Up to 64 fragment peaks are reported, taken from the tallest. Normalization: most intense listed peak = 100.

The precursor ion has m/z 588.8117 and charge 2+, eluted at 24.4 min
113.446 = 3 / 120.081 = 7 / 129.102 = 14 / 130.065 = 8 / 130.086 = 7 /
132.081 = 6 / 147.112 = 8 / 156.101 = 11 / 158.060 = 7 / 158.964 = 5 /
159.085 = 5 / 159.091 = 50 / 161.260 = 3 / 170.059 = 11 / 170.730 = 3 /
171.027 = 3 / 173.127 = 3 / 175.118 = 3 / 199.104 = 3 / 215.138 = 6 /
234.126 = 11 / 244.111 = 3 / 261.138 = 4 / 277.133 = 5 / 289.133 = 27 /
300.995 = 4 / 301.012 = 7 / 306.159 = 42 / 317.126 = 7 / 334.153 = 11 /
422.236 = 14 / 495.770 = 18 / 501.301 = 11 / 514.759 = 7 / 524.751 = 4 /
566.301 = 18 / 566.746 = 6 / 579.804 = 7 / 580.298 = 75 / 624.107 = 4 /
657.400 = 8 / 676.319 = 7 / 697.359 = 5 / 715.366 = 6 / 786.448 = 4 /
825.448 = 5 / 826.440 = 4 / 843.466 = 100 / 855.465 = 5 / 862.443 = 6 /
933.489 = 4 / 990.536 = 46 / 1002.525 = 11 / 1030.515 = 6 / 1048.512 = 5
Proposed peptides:
#1 WFGERPGK(+72.02)K | good, 90%
PTMs: lactylation on K8; Precursor error: +0.1 ppm; Explained intensity: 66%; Backbone bonds with an ion: 6 of 8; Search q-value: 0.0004; Measured neutral mass: 1175.609 Da; Order not shown by the fragments: P6-K8
Matched peaks: y_1 (147.112), y_4 (501.301), y_5 (657.400), y_6 (786.448), y_7 (843.466), y_7^2 (422.236), y_8 (990.536), y_8^2 (495.770), b_2 (334.153), b_5 (676.319), b_8 (1030.515), y_1-18 (129.102), y_1-17 (130.086), y_7-18 (825.448), y_7-17 (826.440), a_2 (306.159), precursor-18^2 (579.804), precursor-17^2 (580.298), imm(F) (120.081), imm(W) (159.091)

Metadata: The sample is from Frankliniella sp. BIOUG14947-G11. Survey of lysine lactylation across the proteome of the western flower thrips, a vector of plant viruses. Whole thrips proteins were digested and lactylated peptides were enriched with an anti-lactyllysine antibody; there are no experimental groups. The protein sample was treated with trypsin for digestion. Instrument = Q Exactive HF; fragmentation = HCD.